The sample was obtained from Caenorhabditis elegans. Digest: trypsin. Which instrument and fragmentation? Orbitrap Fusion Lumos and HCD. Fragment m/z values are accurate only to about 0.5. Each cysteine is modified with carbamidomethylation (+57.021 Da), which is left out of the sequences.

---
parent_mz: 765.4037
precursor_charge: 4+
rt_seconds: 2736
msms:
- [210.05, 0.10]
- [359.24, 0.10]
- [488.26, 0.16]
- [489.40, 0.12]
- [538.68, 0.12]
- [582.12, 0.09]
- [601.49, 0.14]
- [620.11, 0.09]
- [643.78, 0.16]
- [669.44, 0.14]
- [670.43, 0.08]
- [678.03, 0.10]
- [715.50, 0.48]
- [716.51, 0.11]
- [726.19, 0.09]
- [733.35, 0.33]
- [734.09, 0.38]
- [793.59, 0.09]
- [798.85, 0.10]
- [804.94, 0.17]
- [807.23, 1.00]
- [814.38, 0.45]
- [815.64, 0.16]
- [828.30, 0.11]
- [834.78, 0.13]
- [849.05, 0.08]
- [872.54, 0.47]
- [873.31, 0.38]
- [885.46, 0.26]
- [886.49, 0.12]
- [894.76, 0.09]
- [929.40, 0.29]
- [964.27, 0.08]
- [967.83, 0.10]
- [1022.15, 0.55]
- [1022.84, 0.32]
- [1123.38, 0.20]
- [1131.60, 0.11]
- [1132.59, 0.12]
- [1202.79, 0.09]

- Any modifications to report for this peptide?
  No, nothing to report.

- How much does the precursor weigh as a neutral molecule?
  Neutral mass: 3057.586 Da; formula: (m/z − 1.00728) × 4.

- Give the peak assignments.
  807.23 b(15)++; 1022.15 b(19)++; 715.50 y(6); 872.54 b(16)++; 814.38 y(7); 733.35 b(14)++; 929.40 b(17)++; 885.46 y(8); 1123.38 b(21)++; 488.26 y(4); 669.44 b(13)++; 601.49 y(5); 538.68 b(15)+++; 886.49 y(8) isotope; 1131.60 y(10); 716.51 y(6) isotope; 359.24 y(3); 582.12 b(16)+++; 1202.79 y(11)

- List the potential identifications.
  KAFGTVIANHQAVQFMLADMAVNLELAR
Confidence: 99%
Lower-ranked matches: -

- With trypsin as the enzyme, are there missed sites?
  The number of missed sites is 1: after K1.

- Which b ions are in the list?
  b13, b14, b15, b16, b17, b19 and b21.